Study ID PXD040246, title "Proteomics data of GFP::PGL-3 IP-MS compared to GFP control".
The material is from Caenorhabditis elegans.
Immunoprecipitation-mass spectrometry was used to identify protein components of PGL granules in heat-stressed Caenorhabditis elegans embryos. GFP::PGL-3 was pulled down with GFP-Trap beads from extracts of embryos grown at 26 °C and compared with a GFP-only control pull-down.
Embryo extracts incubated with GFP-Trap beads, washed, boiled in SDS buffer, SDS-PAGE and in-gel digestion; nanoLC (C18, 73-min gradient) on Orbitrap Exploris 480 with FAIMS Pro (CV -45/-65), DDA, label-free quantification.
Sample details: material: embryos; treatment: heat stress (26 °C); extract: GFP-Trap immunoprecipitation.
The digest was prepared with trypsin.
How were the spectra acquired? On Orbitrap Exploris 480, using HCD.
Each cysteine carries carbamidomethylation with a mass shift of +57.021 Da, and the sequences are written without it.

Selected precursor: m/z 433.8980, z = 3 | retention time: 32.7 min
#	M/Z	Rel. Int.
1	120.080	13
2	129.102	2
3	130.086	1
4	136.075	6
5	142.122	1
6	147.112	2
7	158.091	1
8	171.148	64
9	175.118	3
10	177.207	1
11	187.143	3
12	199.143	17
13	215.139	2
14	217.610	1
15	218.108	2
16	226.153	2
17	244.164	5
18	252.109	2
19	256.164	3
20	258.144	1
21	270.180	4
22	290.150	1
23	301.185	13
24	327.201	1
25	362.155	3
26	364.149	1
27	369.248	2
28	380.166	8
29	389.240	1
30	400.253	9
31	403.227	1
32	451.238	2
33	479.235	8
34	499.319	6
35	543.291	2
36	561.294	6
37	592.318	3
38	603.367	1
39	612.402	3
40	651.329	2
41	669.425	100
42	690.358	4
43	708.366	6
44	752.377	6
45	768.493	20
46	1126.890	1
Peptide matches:
1. HNQVLFGTIDR [99%]
Mods: none | Molecular formula: C57H90N18O17 | Theoretical neutral mass: 1298.6731 Da | Bond coverage: 8 of 10 | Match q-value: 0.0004 | Source protein: Nuclear pore complex protein Nup98-Nup96 (npp-10, G5EEH9) | Protein positions: 1125-1135 | Order taken from the database: H1-N2, G7-T8
Interpreted peaks:
- F immonium, 120.080
- b4, 479.235
- b3, 380.166
- y5, 561.294
- y6, 708.366
- y6-18, 690.358
- b3-18, 362.155
- y1, 175.118
- b5, 592.318
- b2, 252.109
- a4, 451.238
- y5-18, 543.291
- y1-17, 158.091
- y2, 290.150
- y3, 403.227